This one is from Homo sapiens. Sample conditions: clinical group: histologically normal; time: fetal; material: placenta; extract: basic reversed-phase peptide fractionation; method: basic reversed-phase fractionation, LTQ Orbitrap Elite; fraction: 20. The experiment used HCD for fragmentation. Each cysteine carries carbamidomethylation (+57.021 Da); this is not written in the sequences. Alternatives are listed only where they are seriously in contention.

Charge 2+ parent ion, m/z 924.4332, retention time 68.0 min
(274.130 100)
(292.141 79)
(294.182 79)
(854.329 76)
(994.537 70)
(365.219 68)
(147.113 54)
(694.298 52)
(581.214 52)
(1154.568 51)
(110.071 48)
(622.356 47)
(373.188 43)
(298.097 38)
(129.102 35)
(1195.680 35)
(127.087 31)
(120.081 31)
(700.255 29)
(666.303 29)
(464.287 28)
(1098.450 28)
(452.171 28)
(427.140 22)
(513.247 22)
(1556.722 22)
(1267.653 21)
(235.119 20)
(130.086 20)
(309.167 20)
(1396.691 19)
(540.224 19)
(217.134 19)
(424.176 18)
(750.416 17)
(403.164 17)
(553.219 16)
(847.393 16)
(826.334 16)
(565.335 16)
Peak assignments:
147.113: y1
294.182: y2
365.219: y3
464.287: y4
565.335: y5
622.356: y6
750.416: y7
994.537: y9
1154.568: y10
1267.653: y11
1396.691: y12
1556.722: y13
847.393: y14++
292.141: b3
452.171: b4
581.214: b5
694.298: b6
854.329: b7
1098.450: b9
129.102: y1-H2O
130.086: y1-NH3
274.130: b3-H2O
127.087: a2
424.176: a4
553.219: a5
666.303: a6
826.334: a7
235.119: int PH
298.097: int HC
373.188: int PFQ
403.164: int CEI
427.140: int HCE
540.224: int HCEI
110.071: H immonium
120.081: F immonium
Leading candidate: GPHCEICPFQGTVAFK (99%)
PTMs: only the fixed ones; Species: Homo sapiens; Measured neutral mass: 1846.852 Da